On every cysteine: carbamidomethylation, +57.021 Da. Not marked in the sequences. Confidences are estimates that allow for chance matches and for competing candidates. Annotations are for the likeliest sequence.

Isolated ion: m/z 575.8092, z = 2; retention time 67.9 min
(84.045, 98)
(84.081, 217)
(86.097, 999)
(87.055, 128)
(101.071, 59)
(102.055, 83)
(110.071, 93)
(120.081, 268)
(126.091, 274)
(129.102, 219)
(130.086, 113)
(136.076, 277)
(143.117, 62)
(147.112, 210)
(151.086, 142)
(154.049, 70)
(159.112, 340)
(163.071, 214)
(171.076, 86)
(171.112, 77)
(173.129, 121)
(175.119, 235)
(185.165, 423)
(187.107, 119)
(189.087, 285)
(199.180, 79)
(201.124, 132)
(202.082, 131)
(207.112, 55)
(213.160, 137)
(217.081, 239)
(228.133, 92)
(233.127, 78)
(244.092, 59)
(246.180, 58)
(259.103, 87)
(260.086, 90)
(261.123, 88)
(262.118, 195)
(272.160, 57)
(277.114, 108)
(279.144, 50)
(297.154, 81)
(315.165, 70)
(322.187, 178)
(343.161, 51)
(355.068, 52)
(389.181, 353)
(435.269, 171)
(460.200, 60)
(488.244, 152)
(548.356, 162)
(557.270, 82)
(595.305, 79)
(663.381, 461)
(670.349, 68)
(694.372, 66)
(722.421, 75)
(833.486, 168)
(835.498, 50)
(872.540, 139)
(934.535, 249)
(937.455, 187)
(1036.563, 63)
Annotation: 84.05 is Imm-E-H2O, 86.10 is Imm-L/I, 102.06 is Imm-E, 120.08 is Imm-F, 126.09 is Imm-K(ac)-NH3, 143.12 is Imm-K(ac), 175.12 is y1, 189.09 is a2, 217.08 is b2, 322.19 is y2, 435.27 is y3, 548.36 is y4, 663.38 is y5, 833.49 is y6, 934.54 is y7
Potential peptides:
1. SETK(+42.01)DLLFR (prob. 90%)
Mods: acetylation on K4 | Calculated mass: 1149.6030 Da | Precursor mass error: +0.7 ppm | Matched intensity: 39% | Bonds covered: 7 of 8 | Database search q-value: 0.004 | Taxon: Homo sapiens

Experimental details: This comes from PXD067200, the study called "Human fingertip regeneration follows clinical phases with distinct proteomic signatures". The origin of the sample is Homo sapiens. Experimental condition: material: wound fluid; clinical group: fingertip amputation wound; treatment: silicone finger cap. Proteins were cut into peptides with trypsin. Recorded on Q Exactive HF.